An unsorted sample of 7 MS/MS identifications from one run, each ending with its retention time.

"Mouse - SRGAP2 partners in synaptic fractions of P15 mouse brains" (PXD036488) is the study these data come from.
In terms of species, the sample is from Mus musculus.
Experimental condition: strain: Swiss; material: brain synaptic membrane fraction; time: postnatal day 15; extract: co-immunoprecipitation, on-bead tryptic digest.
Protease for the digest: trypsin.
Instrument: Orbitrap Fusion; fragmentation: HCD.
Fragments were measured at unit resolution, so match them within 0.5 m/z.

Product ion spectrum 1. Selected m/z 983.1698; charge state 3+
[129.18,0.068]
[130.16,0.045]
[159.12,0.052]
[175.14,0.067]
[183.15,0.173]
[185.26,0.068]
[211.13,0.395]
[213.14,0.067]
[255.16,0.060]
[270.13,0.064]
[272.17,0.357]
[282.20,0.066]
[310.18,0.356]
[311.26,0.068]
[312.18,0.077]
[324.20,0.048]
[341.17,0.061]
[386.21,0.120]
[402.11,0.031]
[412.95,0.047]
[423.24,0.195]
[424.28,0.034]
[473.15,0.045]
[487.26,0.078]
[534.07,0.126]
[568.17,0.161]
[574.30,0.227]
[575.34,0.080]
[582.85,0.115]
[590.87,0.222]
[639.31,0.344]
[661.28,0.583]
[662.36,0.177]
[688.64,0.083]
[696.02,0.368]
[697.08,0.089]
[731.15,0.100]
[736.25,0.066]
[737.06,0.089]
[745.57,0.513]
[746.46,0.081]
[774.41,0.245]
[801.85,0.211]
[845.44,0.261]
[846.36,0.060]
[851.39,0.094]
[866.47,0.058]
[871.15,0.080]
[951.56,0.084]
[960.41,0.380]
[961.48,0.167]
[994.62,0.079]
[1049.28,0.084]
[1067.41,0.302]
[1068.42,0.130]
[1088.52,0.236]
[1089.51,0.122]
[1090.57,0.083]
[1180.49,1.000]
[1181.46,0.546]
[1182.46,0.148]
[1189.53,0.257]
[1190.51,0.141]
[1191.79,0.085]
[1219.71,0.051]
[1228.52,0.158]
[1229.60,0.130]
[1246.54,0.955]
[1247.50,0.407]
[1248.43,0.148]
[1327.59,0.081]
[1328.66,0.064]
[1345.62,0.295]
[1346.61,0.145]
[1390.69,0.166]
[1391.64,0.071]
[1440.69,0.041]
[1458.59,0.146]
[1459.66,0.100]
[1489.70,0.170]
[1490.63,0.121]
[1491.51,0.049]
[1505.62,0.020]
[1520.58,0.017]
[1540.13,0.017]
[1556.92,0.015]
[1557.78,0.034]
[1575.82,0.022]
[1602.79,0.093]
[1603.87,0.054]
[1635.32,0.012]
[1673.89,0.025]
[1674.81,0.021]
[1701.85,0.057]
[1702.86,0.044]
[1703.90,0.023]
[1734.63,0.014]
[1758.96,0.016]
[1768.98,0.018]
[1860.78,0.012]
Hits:
* MANYRNTSEIPLVLVGTQDAISSTNPR (high)
Annotated peaks: y2 272.17 | y3 386.21 | y4 487.26 | y5 574.30 | y6 661.28 | y7 774.41 | y8 845.44 | y8²⁺ 423.24 | y9 960.41 | y10 1088.52 | y11 1189.53 | y12 1246.54 | y13 1345.62 | y14 1458.59 | y15 1557.78 | y20²⁺ 1049.28 | b7 851.39 | b9 1067.41 | b9²⁺ 534.07 | b10 1180.49 | b10²⁺ 590.87 | b11²⁺ 639.31 | b12 1390.69 | b12²⁺ 696.02 | b13 1489.70 | b13²⁺ 745.57 | b14 1602.79 | b14²⁺ 801.85 | b15 1701.85 | b16 1758.96 | b18²⁺ 994.62 | y2-NH3 255.16 | y12-H2O 1228.52 | y13-H2O 1327.59 | y14-H2O 1440.69 | b13-H2O²⁺ 736.25 | y5 iso1 575.34 | y6 iso1 662.36 | y8 iso1 846.36 | y9 iso1 961.48 | b9 iso1 1068.42 | y10 iso1 1089.51 | b10 iso1 1181.46 | y11 iso1 1190.51 | y12-H2O iso1 1229.60 | y12 iso1 1247.50 | y13-H2O iso1 1328.66 | y13 iso1 1346.61 | b12 iso1 1391.64 | y14 iso1 1459.66 | b13 iso1 1490.63 | b14 iso1 1603.87 | b15 iso1 1702.86
RT (min): 70.7

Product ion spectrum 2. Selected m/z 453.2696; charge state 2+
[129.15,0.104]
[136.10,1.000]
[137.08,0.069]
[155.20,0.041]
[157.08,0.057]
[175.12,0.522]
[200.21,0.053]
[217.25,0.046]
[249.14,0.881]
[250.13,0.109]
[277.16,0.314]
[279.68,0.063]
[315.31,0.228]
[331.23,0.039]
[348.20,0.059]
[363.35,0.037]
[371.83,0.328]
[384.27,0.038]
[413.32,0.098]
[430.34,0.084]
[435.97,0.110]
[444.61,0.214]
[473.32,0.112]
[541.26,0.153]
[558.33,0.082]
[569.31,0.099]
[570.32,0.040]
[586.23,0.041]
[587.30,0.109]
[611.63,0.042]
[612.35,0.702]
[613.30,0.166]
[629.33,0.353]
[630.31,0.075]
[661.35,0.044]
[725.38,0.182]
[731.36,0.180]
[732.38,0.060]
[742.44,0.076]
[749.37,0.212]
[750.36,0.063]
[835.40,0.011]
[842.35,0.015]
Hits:
* YLAQVRR (high)
Annotated peaks: y1 175.12 | y2 331.23 | y3 430.34 | y4 558.33 | y4²⁺ 279.68 | y5 629.33 | y5²⁺ 315.31 | y6 742.44 | y6²⁺ 371.83 | b2 277.16 | b3 348.20 | b6 731.36 | y1-H2O 157.08 | y3-NH3 413.32 | y4-NH3 541.26 | y5-NH3 612.35 | y6-NH3 725.38 | a2 249.14 | y5-NH3 iso1 613.30 | y5 iso1 630.31 | b6 iso1 732.38
RT (min): 15.8

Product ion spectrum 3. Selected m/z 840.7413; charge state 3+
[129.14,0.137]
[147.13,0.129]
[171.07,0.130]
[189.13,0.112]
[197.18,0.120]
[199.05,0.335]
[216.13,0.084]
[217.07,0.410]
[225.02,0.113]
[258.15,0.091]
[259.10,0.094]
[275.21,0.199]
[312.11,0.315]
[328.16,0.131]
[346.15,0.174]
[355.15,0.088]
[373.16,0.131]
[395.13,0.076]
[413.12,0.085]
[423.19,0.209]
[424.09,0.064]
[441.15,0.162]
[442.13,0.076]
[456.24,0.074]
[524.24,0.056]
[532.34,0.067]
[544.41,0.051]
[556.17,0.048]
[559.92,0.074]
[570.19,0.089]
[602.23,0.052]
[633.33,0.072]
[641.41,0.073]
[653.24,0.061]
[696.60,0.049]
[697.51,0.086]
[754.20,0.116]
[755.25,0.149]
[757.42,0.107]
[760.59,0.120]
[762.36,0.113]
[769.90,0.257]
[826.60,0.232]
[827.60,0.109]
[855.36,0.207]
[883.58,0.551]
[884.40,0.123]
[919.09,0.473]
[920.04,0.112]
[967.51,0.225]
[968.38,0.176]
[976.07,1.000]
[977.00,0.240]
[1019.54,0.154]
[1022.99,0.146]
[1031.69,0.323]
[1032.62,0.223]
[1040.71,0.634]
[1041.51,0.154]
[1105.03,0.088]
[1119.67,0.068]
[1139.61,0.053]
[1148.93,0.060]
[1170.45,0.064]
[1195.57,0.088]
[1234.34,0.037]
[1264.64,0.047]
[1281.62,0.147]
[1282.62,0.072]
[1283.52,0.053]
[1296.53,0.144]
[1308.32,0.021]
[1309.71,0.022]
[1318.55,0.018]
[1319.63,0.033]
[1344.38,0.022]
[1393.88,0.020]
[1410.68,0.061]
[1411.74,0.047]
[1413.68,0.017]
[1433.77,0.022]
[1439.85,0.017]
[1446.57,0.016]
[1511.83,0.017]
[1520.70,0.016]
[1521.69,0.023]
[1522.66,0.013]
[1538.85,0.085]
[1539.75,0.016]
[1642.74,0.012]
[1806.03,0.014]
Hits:
* (-17.03)-QLSEENANLQEYVEKETQEKK (high)
Annotated peaks: y1 147.13 | y2 275.21 | y4 532.34 | y5 633.33 | y6 762.36 | y8 1019.54 | y9²⁺ 559.92 | y10 1281.62 | y10²⁺ 641.41 | y11 1410.68 | y12 1538.85 | y12²⁺ 769.90 | y13²⁺ 826.60 | y14²⁺ 883.58 | y15²⁺ 919.09 | y16²⁺ 976.07 | y17²⁺ 1040.71 | y18²⁺ 1105.03 | b2 225.02 | b3 312.11 | b4 441.15 | b5 570.19 | b7 755.25 | b10²⁺ 556.17 | y2-NH3 258.15 | y10-NH3 1264.64 | y12-NH3 1521.69 | y17-H2O²⁺ 1031.69 | y19-H2O²⁺ 1139.61 | b4-H2O 423.19 | a2 197.18 | a4 413.12 | y1-H2O or y2-H2O²⁺ 129.14 | y10 iso1 1282.62 | y11 iso1 1411.74 | y12-NH3 iso1 1522.66 | y12 iso1 1539.75
RT (min): 55.8

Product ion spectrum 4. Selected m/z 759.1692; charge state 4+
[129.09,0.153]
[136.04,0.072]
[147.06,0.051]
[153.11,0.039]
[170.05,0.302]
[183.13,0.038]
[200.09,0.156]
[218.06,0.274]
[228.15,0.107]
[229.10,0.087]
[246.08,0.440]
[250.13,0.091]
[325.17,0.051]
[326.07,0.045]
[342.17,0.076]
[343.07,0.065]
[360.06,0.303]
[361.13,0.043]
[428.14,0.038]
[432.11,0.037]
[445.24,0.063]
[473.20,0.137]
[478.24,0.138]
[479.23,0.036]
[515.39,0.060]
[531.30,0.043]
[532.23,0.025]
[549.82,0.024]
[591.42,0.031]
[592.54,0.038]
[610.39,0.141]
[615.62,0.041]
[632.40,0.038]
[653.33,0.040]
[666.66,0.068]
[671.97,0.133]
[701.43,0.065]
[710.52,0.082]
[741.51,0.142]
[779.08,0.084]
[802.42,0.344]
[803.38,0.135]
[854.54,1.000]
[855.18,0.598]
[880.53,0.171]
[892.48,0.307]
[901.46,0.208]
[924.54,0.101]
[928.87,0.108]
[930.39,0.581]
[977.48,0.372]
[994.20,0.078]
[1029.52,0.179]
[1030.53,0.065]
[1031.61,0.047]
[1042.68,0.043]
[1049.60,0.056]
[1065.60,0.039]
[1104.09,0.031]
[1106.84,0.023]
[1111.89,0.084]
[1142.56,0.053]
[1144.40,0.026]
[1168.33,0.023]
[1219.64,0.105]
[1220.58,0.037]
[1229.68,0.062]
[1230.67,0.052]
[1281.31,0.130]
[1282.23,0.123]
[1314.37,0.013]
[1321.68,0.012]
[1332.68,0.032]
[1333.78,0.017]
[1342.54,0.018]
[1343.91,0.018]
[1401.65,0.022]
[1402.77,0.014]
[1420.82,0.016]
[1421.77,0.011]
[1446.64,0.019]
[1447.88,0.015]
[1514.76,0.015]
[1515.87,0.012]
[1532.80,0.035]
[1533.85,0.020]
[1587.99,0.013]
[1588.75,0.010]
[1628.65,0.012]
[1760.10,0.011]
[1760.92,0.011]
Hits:
* NMNLPEIPRNINIGDISIKVPNLPSFK (high)
Annotated peaks: y1 147.06 | y4 478.24 | y5 591.42 | y7 802.42 | y8 901.46 | y9 1029.52 | y9²⁺ 515.39 | y10 1142.56 | y11 1229.68 | y12²⁺ 671.97 | y14 1514.76 | y20²⁺ 1111.89 | y20³⁺ 741.51 | y21²⁺ 1168.33 | y21³⁺ 779.08 | y23²⁺ 1281.31 | y23³⁺ 854.54 | y24³⁺ 892.48 | y25³⁺ 930.39 | b2 246.08 | b3 360.06 | b4 473.20 | b9 1065.60 | y1-H2O 129.09 | b2-H2O 228.15 | b3-H2O 342.17 | a2 218.06 | a4 445.24 | y25-H2O³⁺ or y25-NH3³⁺ 924.54 | b3 iso1 361.13 | y4 iso1 479.23 | y7 iso1 803.38 | y9 iso1 1030.53 | y11 iso1 1230.67 | y14 iso1 1515.87
RT (min): 96.2

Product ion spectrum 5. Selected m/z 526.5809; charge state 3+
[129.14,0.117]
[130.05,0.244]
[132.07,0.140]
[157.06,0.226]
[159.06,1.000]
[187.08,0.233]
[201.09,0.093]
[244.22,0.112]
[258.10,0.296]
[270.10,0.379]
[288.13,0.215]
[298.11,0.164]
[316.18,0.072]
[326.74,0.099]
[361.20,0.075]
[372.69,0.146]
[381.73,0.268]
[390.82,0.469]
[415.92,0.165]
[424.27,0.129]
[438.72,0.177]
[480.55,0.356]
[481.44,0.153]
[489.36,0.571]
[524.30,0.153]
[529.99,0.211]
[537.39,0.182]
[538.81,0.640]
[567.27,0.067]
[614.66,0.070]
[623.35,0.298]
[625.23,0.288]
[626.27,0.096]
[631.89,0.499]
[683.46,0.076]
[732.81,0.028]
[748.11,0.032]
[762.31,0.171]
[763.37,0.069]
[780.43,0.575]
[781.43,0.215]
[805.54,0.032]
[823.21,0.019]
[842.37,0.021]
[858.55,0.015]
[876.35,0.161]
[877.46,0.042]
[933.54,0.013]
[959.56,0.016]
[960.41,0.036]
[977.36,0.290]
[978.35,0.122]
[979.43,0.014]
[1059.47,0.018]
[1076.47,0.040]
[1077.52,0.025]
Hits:
* EWWVTNHTYWR (high)
Annotated peaks: y2 361.20 | y3 524.30 | y4 625.23 | y5 762.31 | y5²⁺ 381.73 | y6 876.35 | y6²⁺ 438.72 | y7 977.36 | y7²⁺ 489.36 | y7³⁺ 326.74 | y8 1076.47 | y8²⁺ 538.81 | y9²⁺ 631.89 | b2 316.18 | y1-H2O 157.06 | y5-H2O²⁺ 372.69 | y7-NH3 960.41 | b2-H2O 298.11 | a2 288.13 | immonium W 159.06 | y4 iso1 626.27 | y5 iso1 763.37 | y6 iso1 877.46 | y7 iso1 978.35 | y8 iso1 1077.52
RT (min): 55.4

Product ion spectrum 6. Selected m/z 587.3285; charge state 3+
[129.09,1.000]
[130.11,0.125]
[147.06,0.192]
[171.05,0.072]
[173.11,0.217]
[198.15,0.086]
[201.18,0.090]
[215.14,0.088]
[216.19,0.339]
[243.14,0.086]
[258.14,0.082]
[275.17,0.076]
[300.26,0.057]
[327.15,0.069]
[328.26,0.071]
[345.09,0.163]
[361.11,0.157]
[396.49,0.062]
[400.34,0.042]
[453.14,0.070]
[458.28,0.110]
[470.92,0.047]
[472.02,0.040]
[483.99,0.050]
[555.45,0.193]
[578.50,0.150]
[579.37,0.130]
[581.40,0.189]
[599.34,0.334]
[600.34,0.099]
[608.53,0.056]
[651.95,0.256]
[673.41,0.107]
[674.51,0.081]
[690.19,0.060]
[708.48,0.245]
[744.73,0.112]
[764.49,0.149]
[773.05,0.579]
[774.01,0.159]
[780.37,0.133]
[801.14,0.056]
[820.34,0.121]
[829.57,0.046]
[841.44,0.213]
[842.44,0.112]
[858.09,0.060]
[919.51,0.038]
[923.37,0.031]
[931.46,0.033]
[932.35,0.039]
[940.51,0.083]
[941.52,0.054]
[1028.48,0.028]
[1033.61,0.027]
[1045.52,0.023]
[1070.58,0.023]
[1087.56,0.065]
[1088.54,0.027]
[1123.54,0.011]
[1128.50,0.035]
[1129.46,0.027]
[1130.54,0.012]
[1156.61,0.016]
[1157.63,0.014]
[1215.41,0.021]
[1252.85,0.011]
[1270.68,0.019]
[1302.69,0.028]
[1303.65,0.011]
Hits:
* SKEISQFVNKPNLQK (high)
Annotated peaks: y1 147.06 | y2 275.17 | y5 599.34 | y5²⁺ 300.26 | y7 841.44 | y8 940.51 | y8²⁺ 470.92 | y9 1087.56 | y10²⁺ 608.53 | y11 1302.69 | y11²⁺ 651.95 | y12²⁺ 708.48 | y13²⁺ 773.05 | b2 216.19 | b3 345.09 | b3²⁺ 173.11 | b4 458.28 | b6 673.41 | b7 820.34 | b8 919.51 | b9 1033.61 | y1-H2O 129.09 | y2-NH3 258.14 | y9-NH3 1070.58 | b2-H2O 198.15 | b3-H2O 327.15 | y5 iso1 600.34 | y7 iso1 842.44 | y8 iso1 941.52 | y9 iso1 1088.54 | y11 iso1 1303.65
RT (min): 22.6

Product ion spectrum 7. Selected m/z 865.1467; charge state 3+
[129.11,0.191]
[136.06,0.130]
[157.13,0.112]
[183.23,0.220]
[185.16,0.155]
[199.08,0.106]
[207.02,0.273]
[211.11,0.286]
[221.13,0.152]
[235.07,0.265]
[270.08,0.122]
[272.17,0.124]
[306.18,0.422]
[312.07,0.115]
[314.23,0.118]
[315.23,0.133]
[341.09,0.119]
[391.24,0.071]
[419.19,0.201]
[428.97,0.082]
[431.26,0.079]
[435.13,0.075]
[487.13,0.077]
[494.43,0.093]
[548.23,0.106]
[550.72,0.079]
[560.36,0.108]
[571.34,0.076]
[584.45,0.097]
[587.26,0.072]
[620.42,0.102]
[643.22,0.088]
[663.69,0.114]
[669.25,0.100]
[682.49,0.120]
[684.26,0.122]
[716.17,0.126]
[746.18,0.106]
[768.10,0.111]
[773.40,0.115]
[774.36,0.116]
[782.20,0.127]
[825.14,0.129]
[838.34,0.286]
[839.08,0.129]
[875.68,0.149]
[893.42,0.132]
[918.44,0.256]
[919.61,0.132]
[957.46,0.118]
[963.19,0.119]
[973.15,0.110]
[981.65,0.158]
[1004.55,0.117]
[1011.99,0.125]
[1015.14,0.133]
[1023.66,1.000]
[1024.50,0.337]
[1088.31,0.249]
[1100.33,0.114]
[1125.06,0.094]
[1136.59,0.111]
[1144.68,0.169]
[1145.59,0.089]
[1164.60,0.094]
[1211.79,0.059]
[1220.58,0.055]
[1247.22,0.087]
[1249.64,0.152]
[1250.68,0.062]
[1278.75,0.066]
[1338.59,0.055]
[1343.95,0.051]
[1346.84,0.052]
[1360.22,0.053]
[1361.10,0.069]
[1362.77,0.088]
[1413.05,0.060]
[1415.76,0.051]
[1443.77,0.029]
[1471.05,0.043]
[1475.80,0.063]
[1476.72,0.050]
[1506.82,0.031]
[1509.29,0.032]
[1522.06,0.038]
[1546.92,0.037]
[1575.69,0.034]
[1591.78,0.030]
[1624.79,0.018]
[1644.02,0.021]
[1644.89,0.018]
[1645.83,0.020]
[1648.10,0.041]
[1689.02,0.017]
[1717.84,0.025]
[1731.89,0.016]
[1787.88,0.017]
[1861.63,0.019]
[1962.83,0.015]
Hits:
* SFALEPLSTTALILEDRPPNLPAK (high)
Annotated peaks: y3 315.23 | y10 1136.59 | y11 1249.64 | y12 1362.77 | y13 1475.80 | y14 1546.92 | y14²⁺ 774.36 | y15 1648.10 | y19²⁺ 1023.66 | y20²⁺ 1088.31 | y21²⁺ 1144.68 | b2 235.07 | b3 306.18 | b4 419.19 | b5 548.23 | y1-H2O 129.11 | a2 207.02 | a4 391.24 | y17²⁺ or a9 918.44 | y11 iso1 1250.68 | y13 iso1 1476.72
RT (min): 91.5